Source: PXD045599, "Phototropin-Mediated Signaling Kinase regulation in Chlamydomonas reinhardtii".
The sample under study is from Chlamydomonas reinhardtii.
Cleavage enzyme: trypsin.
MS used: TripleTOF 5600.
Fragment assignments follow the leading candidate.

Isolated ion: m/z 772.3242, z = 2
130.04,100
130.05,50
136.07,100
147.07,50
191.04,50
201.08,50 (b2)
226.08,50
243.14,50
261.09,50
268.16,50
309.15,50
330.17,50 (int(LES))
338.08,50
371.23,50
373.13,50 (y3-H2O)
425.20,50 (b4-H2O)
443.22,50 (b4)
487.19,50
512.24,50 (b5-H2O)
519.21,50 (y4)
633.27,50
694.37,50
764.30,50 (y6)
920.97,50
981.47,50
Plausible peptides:
* EALESSYMNQEDQ - highly likely, 90%
PTMs: none
Elemental formula: C62H94N16O28S
Calculated mass: 1542.6144 Da
Mass error: +12.6 ppm
Backbone bonds with an ion: 4 of 12
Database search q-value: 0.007
Source protein: Intraflagellar transport protein 22 (FAP9, A8HME3)
Residues: 180-192
Species: Chlamydomonas reinhardtii